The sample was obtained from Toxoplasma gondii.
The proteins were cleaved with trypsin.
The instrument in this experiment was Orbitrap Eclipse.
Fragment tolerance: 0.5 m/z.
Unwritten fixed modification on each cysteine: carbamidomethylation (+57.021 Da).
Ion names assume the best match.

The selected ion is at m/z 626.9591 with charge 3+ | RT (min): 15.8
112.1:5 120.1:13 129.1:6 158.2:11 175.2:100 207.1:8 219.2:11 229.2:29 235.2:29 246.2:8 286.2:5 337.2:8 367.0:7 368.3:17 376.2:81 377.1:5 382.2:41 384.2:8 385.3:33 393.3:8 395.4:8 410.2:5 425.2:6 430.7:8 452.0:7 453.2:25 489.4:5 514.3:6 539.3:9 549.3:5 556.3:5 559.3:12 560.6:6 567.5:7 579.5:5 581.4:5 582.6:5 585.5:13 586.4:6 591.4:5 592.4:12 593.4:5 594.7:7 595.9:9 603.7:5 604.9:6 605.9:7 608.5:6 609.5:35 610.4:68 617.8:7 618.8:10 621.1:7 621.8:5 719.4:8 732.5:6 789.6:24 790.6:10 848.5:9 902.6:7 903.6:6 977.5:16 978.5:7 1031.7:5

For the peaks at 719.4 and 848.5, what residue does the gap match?
Measured gap 129.1 versus residue mass 129.0: a match to glutamate (E).

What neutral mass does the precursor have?
The calculation (m/z − 1.00728) × 3 returns 1877.855 Da.

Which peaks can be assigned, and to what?
* 732.5 = y_6
* 367.0 = y_6^2
* 789.6 = y_7
* 395.4 = y_7^2
* 902.6 = y_8
* 452.0 = y_8^2
* 1031.7 = y_9
* 286.2 = b_2
* 559.3 = b_5
* 719.4 = b_6
* 848.5 = b_7
* 977.5 = b_8
* 489.4 = b_8^2
* 617.8 = b_11^2
* 385.3 = y_3-NH3
* 790.6 = y_7 iso1
* 978.5 = b_8 iso1

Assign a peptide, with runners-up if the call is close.
REDSACEELGSENVRK
Confidence: 99%

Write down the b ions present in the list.
b2, b5, b6, b7, b8 and b11.

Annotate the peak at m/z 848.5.
The annotation at m/z 848.5 is b_7, which stands for the first 7 residues (REDSACE), charge 1+.